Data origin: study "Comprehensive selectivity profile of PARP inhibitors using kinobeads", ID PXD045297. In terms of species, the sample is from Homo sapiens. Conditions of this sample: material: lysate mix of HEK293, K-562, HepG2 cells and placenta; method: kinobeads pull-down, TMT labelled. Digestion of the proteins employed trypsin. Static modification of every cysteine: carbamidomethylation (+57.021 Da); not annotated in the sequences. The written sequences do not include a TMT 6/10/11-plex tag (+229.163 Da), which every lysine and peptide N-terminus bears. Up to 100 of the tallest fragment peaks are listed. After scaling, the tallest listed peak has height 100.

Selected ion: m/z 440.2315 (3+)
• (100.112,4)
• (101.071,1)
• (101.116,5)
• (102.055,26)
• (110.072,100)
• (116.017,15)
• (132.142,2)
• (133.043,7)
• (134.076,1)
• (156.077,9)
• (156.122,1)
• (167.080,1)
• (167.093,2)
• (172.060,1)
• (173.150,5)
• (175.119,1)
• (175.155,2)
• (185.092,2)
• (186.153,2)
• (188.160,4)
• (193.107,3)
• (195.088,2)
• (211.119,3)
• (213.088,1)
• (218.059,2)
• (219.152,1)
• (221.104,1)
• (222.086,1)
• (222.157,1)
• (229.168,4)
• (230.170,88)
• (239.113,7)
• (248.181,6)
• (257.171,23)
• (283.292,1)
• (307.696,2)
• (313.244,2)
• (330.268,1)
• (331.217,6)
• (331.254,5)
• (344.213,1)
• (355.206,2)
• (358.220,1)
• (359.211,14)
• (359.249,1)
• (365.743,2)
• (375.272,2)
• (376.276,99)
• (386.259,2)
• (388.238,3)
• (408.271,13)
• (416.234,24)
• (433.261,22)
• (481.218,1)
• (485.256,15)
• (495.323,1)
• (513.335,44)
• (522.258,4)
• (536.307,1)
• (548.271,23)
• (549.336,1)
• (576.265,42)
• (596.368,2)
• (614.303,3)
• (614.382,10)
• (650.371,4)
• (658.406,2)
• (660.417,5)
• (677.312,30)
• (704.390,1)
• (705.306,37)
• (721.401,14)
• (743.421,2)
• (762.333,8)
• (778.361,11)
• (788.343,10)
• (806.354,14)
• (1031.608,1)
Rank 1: EGCETHK
Est. probability: 0.99
Modifications: only the fixed ones
Chemical formula: C49[13C]8H93N13[15N]2O18S
Mass error: -2.0 ppm
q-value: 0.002
Observed mass: 1317.673 Da
What each peak is: y1 = 376.276, y2 = 513.335, y2^2 = 257.171, y3 = 614.382, y3^2 = 307.696, y4 = 743.421, b1 = 359.211, b2 = 416.234, b3 = 576.265, b4 = 705.306, b5 = 806.354, y1-NH3 = 359.249, y2-H2O = 495.323, y3-H2O = 596.368, b5-H2O = 788.343, a1 = 331.217, a2 = 388.238, a3 = 548.271, a4 = 677.312, a5 = 778.361, internal TH-CO = 211.119, internal GC = 218.059, internal TH-H2O = 221.104, internal TH = 239.113, immonium E = 102.055, immonium H = 110.072, immonium C(cam) = 133.043, whole tag = 230.170